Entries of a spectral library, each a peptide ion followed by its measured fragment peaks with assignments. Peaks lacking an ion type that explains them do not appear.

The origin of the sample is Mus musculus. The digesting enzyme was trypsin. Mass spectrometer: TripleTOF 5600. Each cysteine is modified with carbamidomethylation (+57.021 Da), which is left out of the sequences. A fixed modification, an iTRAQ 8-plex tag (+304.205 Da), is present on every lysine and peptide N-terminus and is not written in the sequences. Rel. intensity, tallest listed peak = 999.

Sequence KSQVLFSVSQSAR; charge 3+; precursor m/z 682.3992
```text
112.086/163 R-NH3 immonium
158.093/177 y1-NH3
175.120/475 y1
305.208/414 whole tag
315.163/158 int. SQV
316.157/158 y3-NH3
461.255/219 y4
468.300/138 b3-NH3^2
548.275/396 y5
647.340/239 y6
690.923/177 b7-H2O^2
734.385/823 y7
737.508/513 b1
806.536/287 b2-H2O
881.447/999 y8
924.613/316 a3
952.595/771 b3
976.501/158 y9-H2O
994.534/497 y9
1023.671/400 a4
1051.661/335 b4
1093.590/355 y10
1164.745/299 b5
1204.655/143 y11-NH3
1221.658/301 y11
1308.682/375 y12
```
Probability: 0.99

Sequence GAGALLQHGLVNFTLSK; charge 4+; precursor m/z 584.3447
```text
110.073/862 H immonium
305.212/317 whole tag
308.173/150 int. HGL
362.232/241 b1
407.239/130 int. HGLV
433.265/244 b2
451.321/999 y1
490.296/502 b3
507.306/159 y6^2
526.802/120 b8^2
533.331/229 a4
538.359/614 y2
561.326/972 b4
633.423/124 y3-H2O
646.416/98 a5
651.423/394 y3
674.408/704 b5
787.503/300 b6
887.558/122 a7
915.545/933 b7
1109.633/932 b9
1194.729/291 a10
1222.719/654 b10
1321.788/374 b11
1435.837/584 b12
1582.928/137 b13
1666.930/174 b14-NH3
```
Probability: 0.99

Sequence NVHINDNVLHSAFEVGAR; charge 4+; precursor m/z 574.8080
```text
110.072/999 H immonium
112.088/24 R-NH3 immonium
157.097/21 int. VG
158.093/72 y1-NH3
175.120/118 y1
207.089/22 int. HS-H2O
223.155/65 int. HI-CO
225.099/65 int. HS
229.129/33 y2-NH3
230.077/121 int. ND
249.124/37 int. FE-CO
251.148/58 int. HI
277.120/57 int. FE
286.152/91 y3-NH3
296.134/24 int. HSA
303.182/46 y3
305.210/42 whole tag
306.144/35 int. SAF
329.142/24 int. DNV
344.119/87 int. NDN
348.153/23 int. AFE
385.220/57 y4-NH3
391.255/41 a1
402.246/191 y4
419.252/855 b1
435.187/46 int. SAFE
441.756/35 b5^2
443.184/42 int. NDNV
480.217/28 int. HIND
490.322/269 a2
518.319/595 b2
531.286/76 y5
627.382/71 a3
655.383/160 b3
678.358/134 y6
749.394/239 y7
768.455/90 b4
818.416/22 y8-H2O
836.417/514 y8
955.477/34 y9-H2O
956.462/25 y9-NH3
973.482/216 y9
997.536/170 b6
1083.575/55 a7
1086.575/97 y10
1094.559/60 b7-NH3
1111.569/317 b7
1210.640/108 b8
```
Probability: 0.99